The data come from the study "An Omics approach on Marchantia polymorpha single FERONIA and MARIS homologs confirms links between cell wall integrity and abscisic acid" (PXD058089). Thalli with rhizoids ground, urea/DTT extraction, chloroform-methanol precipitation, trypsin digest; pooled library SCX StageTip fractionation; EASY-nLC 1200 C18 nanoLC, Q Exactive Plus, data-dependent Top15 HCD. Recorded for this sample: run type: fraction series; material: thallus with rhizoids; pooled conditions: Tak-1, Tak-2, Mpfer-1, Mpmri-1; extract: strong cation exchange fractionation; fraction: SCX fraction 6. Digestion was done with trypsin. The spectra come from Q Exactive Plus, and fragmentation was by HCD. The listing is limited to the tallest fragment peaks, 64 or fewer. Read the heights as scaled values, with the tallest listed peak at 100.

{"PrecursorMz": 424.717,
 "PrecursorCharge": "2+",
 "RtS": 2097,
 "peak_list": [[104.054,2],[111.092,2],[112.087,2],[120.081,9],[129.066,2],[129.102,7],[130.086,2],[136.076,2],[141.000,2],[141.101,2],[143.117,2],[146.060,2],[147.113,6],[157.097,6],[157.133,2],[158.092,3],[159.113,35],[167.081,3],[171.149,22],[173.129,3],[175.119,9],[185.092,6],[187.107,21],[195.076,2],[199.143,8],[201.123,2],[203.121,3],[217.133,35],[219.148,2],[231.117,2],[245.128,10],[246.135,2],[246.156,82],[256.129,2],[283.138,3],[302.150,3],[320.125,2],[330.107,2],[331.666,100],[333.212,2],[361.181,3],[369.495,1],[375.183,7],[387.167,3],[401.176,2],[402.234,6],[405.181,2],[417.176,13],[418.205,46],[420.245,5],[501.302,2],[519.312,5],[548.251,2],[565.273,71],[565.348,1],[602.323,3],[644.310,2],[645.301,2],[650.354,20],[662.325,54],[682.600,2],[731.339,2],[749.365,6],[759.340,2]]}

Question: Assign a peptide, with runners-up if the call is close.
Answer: {"VSPFGDAR": "almost certain, 99%"}

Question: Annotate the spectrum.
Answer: 175.119 (y1); 246.156 (y2); 361.181 (y3); 418.205 (y4); 565.273 (y5); 283.138 (y5^2); 662.325 (y6); 331.666 (y6^2); 375.183 (y7^2); 187.107 (b2); 158.092 (y1-NH3); 401.176 (y4-NH3); 548.251 (y5-NH3); 644.310 (y6-H2O); 645.301 (y6-NH3); 731.339 (y7-H2O); 159.113 (a2); 157.097 (int. SP-CO); 167.081 (int. SP-H2O); 185.092 (int. SP); 217.133 (int. PF-CO); 245.128 (int. PF); 302.150 (int. PFG); 320.125 (int. FGD); 417.176 (int. PFGD); 112.087 (immonium R-NH3); 120.081 (immonium F)